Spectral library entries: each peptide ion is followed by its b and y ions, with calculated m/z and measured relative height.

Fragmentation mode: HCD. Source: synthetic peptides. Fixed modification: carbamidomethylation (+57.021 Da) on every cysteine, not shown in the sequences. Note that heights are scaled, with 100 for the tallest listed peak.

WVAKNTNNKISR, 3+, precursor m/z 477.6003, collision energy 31
<pre>
175.1190 ... 8 (y1)
243.1472 ... 1 (b4²⁺)
262.1510 ... 10 (y2)
286.1550 ... 11 (b2)
309.1901 ... 3 (y5²⁺)
366.2116 ... 1 (y6²⁺)
375.2350 ... 24 (y3)
416.7354 ... 3 (y7²⁺)
473.7569 ... 18 (y8²⁺)
503.3300 ... 6 (y4)
528.7829 ... 2 (b9²⁺)
537.8044 ... 17 (y9²⁺)
573.3229 ... 100 (y10²⁺)
585.3250 ... 2 (b10²⁺)
617.3729 ... 6 (y5)
622.8571 ... 33 (y11²⁺)
731.4158 ... 5 (y6)
814.4206 ... 1 (b7)
832.4636 ... 8 (y7)
946.5065 ... 12 (y8)
</pre>

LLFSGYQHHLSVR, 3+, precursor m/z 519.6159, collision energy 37
<pre>
175.1190 ... 37 (y1)
227.1754 ... 38 (b2)
274.1874 ... 7 (y2)
306.1848 ... 19 (y5²⁺)
361.2194 ... 40 (y3)
374.7143 ... 23 (y6²⁺)
438.7436 ... 7 (y7²⁺)
474.3035 ... 56 (y4)
520.2752 ... 17 (y8²⁺)
548.7859 ... 33 (y9²⁺)
592.3020 ... 84 (y10²⁺)
611.3624 ... 100 (y5)
665.8362 ... 45 (y11²⁺)
722.3782 ... 8 (y12²⁺)
748.4213 ... 80 (y6)
876.4799 ... 31 (y7)
1039.5432 ... 7 (y8)
1096.5647 ... 15 (y9)
1183.5967 ... 12 (y10)
</pre>

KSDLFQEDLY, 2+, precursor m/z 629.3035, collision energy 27
<pre>
182.0812 ... 69 (y1)
216.1343 ... 1 (b2)
295.1652 ... 23 (y2)
331.1612 ... 3 (b3)
360.1898 ... 3 (b6²⁺)
410.1922 ... 2 (y3)
424.7111 ... 4 (b7²⁺)
444.2453 ... 15 (b4)
482.2245 ... 13 (b8²⁺)
538.7666 ... 2 (b9²⁺)
539.2347 ... 3 (y4)
591.3137 ... 20 (b5)
667.2933 ... 4 (y5)
719.3723 ... 19 (b6)
814.3618 ... 2 (y6)
848.4149 ... 13 (b7)
963.4418 ... 100 (b8)
1076.5259 ... 66 (b9)
</pre>

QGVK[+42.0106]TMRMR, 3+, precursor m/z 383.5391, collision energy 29
<pre>
175.1190 ... 10 (y1)
228.1343 ... 1 (b4²⁺)
231.6339 ... 2 (y3²⁺)
285.1557 ... 3 (b3)
297.1541 ... 11 (y4²⁺)
347.6780 ... 71 (y5²⁺)
432.7307 ... 100 (y6²⁺)
482.2650 ... 31 (y7²⁺)
487.7491 ... 3 (b8²⁺)
510.7757 ... 37 (y8²⁺)
694.3487 ... 2 (y5)
</pre>